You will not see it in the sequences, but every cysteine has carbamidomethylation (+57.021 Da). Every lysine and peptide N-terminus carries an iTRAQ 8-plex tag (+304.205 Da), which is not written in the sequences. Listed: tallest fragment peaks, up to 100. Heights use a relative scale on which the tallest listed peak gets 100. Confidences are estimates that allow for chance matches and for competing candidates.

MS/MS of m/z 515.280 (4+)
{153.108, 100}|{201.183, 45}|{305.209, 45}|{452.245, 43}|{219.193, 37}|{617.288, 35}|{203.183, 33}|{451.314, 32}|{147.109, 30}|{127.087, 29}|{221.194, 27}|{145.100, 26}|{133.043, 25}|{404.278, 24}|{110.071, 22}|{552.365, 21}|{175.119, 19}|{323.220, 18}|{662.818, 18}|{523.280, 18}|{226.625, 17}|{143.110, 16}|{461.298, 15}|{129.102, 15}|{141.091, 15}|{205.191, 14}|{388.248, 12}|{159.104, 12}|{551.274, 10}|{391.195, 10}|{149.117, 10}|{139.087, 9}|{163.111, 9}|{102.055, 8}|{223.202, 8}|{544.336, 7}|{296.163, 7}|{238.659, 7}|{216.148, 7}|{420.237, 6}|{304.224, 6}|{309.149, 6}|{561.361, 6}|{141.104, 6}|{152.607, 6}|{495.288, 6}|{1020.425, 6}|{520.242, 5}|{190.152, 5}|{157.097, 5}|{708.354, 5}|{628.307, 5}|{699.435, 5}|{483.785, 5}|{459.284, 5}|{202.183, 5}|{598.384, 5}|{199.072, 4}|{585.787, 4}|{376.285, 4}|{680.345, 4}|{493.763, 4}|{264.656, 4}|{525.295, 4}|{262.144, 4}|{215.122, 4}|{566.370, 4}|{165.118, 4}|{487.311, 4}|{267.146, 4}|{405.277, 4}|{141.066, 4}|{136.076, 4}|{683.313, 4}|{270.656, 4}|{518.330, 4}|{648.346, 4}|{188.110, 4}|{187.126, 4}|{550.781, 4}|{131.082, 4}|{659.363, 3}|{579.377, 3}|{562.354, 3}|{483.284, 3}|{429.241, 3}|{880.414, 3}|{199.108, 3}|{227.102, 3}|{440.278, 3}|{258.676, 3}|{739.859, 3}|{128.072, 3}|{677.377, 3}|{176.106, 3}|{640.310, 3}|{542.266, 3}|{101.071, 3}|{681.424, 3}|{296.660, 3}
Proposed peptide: M(+15.99)ACEDKFTK - 90%
Chemical formula: C68[13C]21H148N21[15N]3O26S2; Calculated mass: 2057.1054 Da; Intensity explained: 16%
Explained peaks:
  102.055 Imm-E
  133.043 Imm-C(cam)
  451.314 y1
  452.245 b1
  459.284 b2-CH4SO
  495.288 a2
  523.280 b2
  552.365 y2
  566.370 y4²⁺
  680.345 b6²⁺
  681.424 y3-H2O
  683.313 b3
  699.435 y3

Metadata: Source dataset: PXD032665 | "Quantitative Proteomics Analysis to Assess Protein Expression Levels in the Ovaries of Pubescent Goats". Sampled organism(s): Capra hircus. The proteins were cleaved with trypsin. Spectrometer: Q Exactive HF.